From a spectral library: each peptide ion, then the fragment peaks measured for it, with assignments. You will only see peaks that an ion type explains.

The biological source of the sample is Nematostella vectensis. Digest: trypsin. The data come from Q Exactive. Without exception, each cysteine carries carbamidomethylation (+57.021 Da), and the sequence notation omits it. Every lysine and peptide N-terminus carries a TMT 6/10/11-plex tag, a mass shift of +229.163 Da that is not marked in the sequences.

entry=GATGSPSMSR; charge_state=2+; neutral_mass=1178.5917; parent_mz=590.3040
peak_mz      Intensity    annotation
======================================
104.053      2543         M immonium
112.087      1576         R-NH3 immonium
158.092      2007         y1-NH3
175.119      6471         y1
230.170      9999         intact tag
245.124      2101         y2-NH3
259.196      805          a1
262.150      816          y2
287.191      1671         b1
316.131      517          internal-PSM
330.233      1102         a2
358.228      1313         b2
376.163      504          y3-NH3
459.274      1067         b3
516.297      1602         b4
560.243      1118         y5-NH3
575.336      1351         a5
577.274      1063         y5
585.320      1044         b5-H2O
603.328      5161         b5
721.326      813          y7
759.418      1149         a7
769.402      1566         b7-H2O
787.413      3796         b7
822.383      1462         y8
890.455      816          a8
893.411      915          y9
918.456      1270         b8
//
Reliability: 99%

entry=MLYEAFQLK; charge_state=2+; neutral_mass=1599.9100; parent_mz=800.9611
peak_mz      Intensity    annotation
======================================
101.071      358          Q immonium
120.080      796          F immonium
136.075      364          Y immonium
230.169      9999         intact tag
276.133      252          internal-FQ
293.112      210          internal-YE
333.214      2254         a1
347.170      269          internal-AFQ
361.209      5825         b1
364.148      265          internal-YEA
376.274      4633         y1
446.297      1025         a2
474.292      3833         b2
489.357      2600         y2
600.389      520          y3-NH3
609.360      759          a3
617.415      1587         y3
637.354      2143         b3
738.402      706          a4
764.483      1874         y4
766.396      3708         b4
809.438      418          a5
835.520      2391         y5
837.433      2925         b5
956.505      676          a6
964.561      1732         y6
984.501      1974         b6
1084.566     465          a7
1112.559     2176         b7
1127.624     2060         y7
1225.641     908          b8
1240.707     1594         y8
//
Reliability: 99%

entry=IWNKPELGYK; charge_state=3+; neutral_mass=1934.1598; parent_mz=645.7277
peak_mz      Intensity    annotation
======================================
136.075      281          Y immonium
159.091      527          W immonium
230.169      9999         intact tag
315.258      1860         a1
343.252      3014         b1
376.274      1654         y1
529.330      708          b2
539.337      561          y2
596.358      1803         y3
643.374      746          b3
658.385      307          internal-WNK
709.442      1385         y4
838.481      332          y5
935.535      3621         y6
972.635      1665         a4
1000.630     2388         b4
1198.729     457          a6
1226.724     1418         b6
1311.809     319          a7
1339.806     465          b7
1389.804     225          y8-NH3
1396.827     461          b8
1406.834     788          y8
1531.894     332          a9
1559.894     301          b9
1575.886     223          y9-NH3
1592.911     2877         y9
//
Reliability: 99%